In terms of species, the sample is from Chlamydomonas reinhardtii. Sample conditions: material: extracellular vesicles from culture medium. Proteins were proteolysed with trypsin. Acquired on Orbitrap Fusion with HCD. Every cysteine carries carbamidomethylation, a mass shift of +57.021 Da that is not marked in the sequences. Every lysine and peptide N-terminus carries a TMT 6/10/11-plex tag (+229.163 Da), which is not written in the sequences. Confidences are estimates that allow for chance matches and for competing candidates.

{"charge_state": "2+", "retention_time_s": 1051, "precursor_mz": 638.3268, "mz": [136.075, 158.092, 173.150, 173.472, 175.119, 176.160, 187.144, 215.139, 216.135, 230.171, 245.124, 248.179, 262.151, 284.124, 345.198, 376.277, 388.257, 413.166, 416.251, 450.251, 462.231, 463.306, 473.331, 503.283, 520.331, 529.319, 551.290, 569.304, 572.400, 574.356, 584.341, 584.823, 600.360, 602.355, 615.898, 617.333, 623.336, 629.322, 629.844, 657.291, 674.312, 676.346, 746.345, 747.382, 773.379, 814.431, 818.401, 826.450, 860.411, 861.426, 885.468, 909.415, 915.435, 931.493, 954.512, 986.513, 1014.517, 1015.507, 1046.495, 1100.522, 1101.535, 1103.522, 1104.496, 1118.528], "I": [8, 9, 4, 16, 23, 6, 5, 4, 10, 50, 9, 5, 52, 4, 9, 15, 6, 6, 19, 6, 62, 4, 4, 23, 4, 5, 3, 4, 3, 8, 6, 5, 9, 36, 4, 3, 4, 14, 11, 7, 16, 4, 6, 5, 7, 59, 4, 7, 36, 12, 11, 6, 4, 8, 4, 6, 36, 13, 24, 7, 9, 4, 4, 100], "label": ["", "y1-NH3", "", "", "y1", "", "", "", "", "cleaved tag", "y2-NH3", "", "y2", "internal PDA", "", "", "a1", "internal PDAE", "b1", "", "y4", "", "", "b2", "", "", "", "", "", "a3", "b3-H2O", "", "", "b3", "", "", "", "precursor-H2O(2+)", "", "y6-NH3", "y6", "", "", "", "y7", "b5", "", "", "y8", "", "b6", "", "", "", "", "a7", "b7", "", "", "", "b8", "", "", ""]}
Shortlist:
- WSVPDAESR [strong]
Mods: only the fixed ones; Elemental formula: C53[13C]4H87N14[15N]O18; Calculated mass: 1274.6458 Da; Precursor error: -5.3 ppm; Matched intensity: 59%; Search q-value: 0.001; Observed mass: 1274.639 Da; Order not shown by the fragments: P4-D5
Another precursor seems to contribute: DIAAPEQFR, charge 2, m/z 638.35; its peaks: b3 529.319, b4 600.360, y5 676.346, y6 747.382, b6 826.450, b7 954.512